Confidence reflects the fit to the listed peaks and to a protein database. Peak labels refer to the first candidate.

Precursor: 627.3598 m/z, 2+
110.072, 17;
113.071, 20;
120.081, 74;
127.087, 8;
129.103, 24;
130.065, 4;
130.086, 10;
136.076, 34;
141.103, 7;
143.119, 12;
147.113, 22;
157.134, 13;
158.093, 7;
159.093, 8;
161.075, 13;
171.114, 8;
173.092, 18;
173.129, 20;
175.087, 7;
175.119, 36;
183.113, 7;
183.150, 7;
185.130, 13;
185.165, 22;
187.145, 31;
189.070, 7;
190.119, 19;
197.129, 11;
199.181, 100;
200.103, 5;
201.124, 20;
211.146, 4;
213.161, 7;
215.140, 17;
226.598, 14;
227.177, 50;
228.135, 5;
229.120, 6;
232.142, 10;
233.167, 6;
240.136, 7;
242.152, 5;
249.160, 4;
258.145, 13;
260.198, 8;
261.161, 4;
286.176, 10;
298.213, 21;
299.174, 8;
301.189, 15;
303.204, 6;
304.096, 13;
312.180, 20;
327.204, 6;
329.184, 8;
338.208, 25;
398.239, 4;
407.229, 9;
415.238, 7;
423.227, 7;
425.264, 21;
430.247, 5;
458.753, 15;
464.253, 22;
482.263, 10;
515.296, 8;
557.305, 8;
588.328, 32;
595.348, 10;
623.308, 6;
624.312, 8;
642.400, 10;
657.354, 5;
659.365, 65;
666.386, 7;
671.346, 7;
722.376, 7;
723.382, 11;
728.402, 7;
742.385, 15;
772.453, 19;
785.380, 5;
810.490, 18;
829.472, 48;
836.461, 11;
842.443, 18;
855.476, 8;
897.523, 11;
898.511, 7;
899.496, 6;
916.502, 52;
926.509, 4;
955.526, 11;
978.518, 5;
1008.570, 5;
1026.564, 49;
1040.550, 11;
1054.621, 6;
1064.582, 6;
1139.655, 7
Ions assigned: y1 175.119; y2 312.180; y3 425.264; y4 588.328; y5 659.365; y6 772.453; y7 829.472; y7(2+) 415.238; y8 916.502; y8(2+) 458.753; y9(2+) 515.296; b3 338.208; b5 482.263; b6 595.348; b7 666.386; y1-17 158.093; b4-18 407.229; b5-18 464.253; a2 197.129; int LSG-18 240.136; int GLA 242.152; int LSG 258.145; int SGLA 329.184; H immonium 110.072; Y immonium 136.076
Shortlist:
  [Gln->pyro-Glu]-QILSGLAYLHR: confident
PTMs: cyclisation to pyroglutamate on the N-terminus
Mass error: +9.8 ppm
Intensity explained: 34%
Cleavages seen: 9 of 10
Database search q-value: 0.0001
From protein: Mitogen-activated protein kinase kinase 5 (MKK5, Q8RXG3)
Position in protein: 170-180
Looks chimeric with: ILALNASYFLK/2 at m/z 626.87, with y1 147.113; b2 227.177; y2 260.198; b3 298.213; y6 728.402; y7 842.443; y8 955.526; y9 1026.564; y10 1139.655

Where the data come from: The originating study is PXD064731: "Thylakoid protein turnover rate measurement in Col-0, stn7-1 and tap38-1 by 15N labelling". Source organism: Arabidopsis thaliana. Conditions of this sample: strain: Col-0; genotype: wild type; treatment: 15N metabolic labelling. For digestion, trypsin was used. Fragmentation was carried out by HCD, with Orbitrap Exploris 240 as the instrument.